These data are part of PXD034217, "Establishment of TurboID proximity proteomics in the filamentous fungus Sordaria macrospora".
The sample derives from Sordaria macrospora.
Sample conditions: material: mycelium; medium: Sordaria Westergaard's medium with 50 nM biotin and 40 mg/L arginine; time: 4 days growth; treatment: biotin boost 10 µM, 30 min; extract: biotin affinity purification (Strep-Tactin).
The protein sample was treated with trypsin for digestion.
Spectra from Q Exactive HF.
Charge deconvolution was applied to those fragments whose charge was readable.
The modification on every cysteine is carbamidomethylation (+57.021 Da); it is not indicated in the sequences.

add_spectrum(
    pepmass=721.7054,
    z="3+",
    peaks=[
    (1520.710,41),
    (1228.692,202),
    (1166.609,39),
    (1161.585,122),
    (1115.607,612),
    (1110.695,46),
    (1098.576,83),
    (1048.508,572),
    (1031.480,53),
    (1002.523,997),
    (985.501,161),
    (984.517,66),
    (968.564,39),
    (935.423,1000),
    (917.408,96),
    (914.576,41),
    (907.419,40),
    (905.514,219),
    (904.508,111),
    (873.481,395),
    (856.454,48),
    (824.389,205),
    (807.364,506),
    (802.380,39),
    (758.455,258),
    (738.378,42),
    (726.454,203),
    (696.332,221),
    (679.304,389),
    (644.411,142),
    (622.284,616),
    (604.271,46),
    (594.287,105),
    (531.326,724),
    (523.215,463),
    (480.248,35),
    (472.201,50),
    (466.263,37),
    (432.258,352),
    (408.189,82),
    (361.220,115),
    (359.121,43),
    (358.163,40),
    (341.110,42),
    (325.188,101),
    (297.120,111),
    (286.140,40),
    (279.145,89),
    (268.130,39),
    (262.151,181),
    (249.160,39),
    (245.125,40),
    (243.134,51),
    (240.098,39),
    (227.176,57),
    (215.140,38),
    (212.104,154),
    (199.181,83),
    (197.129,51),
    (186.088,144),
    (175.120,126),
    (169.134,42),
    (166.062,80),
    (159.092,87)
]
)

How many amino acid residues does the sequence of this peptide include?
Peptide length = 19 residues.

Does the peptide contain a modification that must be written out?
Yes. To be listed: formylation on the N-terminus.

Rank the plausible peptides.
(fo)-HLEDVGQQLIEDNIVAVSR
P(correct): 90%

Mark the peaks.
- y1, 175.120
- y2, 262.151
- y3, 361.220
- y4, 432.258
- y5, 531.326
- y6, 644.411
- y7, 758.455
- y8, 873.481
- y9, 1002.523
- y10, 1115.607
- y11, 1228.692
- b1, 166.062
- b2, 279.145
- b3, 408.189
- b4, 523.215
- b5, 622.284
- b6, 679.304
- b7, 807.364
- b8, 935.423
- b9, 1048.508
- b10, 1161.585
- y2-NH3, 245.125
- y8-NH3, 856.454
- y9-H2O, 984.517
- y9-NH3, 985.501
- y10-NH3, 1098.576
- b5-H2O, 604.271
- b8-H2O, 917.408
- b9-NH3, 1031.480
- a5, 594.287
- int GQ, 186.088
- int LI-CO, 199.181
- int LE-CO, 215.140
- int LI, 227.176
- int LE, 243.134
- int EDN-H2O, 341.110
- int LED, 358.163
- int EDN, 359.121
- int IEDN, 472.201

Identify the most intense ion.
m/z 935.423, ion b8, the first 8 residues (HLEDVGQQ), charge 1+.

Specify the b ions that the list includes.
b1, b2, b3, b4, b5, b6, b7, b8, b9 and b10.

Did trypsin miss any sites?
Zero.